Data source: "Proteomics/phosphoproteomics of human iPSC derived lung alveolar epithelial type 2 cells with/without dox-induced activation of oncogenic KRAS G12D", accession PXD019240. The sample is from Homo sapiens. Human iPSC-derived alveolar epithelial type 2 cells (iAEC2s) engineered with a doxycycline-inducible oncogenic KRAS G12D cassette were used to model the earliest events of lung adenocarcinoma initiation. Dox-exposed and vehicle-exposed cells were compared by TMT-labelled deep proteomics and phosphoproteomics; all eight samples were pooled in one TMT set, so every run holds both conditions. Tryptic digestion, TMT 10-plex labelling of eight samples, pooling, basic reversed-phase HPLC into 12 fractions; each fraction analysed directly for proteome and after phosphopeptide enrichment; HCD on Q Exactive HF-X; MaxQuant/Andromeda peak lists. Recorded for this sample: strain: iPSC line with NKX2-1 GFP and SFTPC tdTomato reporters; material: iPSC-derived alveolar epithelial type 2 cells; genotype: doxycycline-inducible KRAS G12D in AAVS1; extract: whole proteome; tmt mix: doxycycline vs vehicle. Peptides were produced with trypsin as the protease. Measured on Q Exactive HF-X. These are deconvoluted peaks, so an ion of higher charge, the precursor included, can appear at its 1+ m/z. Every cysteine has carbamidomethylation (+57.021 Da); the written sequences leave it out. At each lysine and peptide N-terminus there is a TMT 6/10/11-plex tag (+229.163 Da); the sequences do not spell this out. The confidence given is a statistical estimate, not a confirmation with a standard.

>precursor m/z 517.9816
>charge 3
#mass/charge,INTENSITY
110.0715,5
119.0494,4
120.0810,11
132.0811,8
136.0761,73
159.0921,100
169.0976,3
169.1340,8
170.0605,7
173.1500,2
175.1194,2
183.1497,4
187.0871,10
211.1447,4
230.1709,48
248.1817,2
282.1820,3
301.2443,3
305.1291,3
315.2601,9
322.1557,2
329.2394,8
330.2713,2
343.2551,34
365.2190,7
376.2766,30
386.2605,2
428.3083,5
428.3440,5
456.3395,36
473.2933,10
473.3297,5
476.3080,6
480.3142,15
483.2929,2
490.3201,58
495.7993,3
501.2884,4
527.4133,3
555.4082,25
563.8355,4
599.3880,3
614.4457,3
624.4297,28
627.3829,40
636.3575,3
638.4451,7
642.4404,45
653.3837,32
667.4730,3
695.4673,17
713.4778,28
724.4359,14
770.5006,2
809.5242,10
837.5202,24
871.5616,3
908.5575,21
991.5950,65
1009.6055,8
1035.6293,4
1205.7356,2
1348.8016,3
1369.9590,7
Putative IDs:
1. LIVSAWYNK, very strong, 99%
Modifications: only the fixed ones | Chemical formula: C69[13C]8H120N14[15N]2O17 | Calculated mass: 1550.9226 Da | Precursor mass error: +0.2 ppm | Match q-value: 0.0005 | Order taken from the database: none
Assigned peaks:
- 376.2766: y(1)
- 490.3201: y(2)
- 653.3837: y(3)
- 343.2551: b(1)
- 456.3395: b(2)
- 555.4082: b(3)
- 642.4404: b(4)
- 713.4778: b(5)
- 473.2933: y(2)-NH3
- 636.3575: y(3)-NH3
- 624.4297: b(4)-H2O
- 695.4673: b(5)-H2O
- 315.2601: a(1)
- 428.3440: a(2)
- 527.4133: a(3)
- 614.4457: a(4)
- 136.0761: imm Y
- 159.0921: imm W
- 230.1709: cleaved tag